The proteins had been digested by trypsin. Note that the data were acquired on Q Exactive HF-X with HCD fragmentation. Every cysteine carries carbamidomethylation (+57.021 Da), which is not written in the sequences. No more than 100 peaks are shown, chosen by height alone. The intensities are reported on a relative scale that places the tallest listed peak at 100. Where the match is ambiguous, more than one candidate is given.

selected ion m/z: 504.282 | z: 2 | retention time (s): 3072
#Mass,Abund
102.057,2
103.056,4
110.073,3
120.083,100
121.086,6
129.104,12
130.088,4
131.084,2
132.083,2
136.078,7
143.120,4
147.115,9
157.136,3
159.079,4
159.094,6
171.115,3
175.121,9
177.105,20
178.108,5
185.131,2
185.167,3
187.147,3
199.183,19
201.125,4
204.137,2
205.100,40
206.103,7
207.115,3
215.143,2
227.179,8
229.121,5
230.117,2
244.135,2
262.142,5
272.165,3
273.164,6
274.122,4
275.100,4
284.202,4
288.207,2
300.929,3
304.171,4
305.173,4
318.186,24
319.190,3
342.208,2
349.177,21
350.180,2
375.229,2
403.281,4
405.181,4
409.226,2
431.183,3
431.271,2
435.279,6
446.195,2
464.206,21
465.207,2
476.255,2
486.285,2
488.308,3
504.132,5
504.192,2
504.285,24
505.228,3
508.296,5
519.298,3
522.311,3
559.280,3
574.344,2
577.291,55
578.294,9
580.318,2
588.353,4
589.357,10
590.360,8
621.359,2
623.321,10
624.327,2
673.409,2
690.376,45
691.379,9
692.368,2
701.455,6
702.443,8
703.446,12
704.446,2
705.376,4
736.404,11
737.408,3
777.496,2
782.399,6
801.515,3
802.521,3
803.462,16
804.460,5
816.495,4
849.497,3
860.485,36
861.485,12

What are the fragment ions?
y1 at 147.115 | y2 at 262.142 | y3 at 349.177 | y4 at 464.206 | y5 at 577.291 | y6 at 690.376 | y7 at 803.462 | y8 at 860.485 | b2 at 205.100 | b3 at 318.186 | b4 at 431.271 | y1-H2O at 129.104 | y1-NH3 at 130.088 | y2-H2O at 244.135 | y4-H2O at 446.195 | y5-H2O at 559.280 | a2 at 177.105 | parent++ at 504.285 | internal GL-CO at 143.120 | internal GL at 171.115 | internal LI-CO at 199.183 | internal LD-CO at 201.125 | internal LI at 227.179 | internal LD at 229.121 | internal GLI at 284.202 | internal ILD at 342.208 | internal LDSD at 431.183 | Imm-F at 120.083 | Imm-F isotope at 121.086 | a2 isotope at 178.108 | b2 isotope at 206.103 | b3 isotope at 319.190 | y3 isotope at 350.180 | y4 isotope at 465.207 | y5 isotope at 578.294 | y6 isotope at 691.379 | y7 isotope at 804.460 | y8 isotope at 861.485

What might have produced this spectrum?
FGLILDSDK
Confidence: 99%
Not ruled out: none close

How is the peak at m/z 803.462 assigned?
m/z 803.462 is identified as y7, representing the last 7 residues (LILDSDK), charge 1+.

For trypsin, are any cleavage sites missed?
There are none.

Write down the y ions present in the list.
y1, y2, y3, y4, y5, y6, y7 and y8.

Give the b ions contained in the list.
b2, b3 and b4.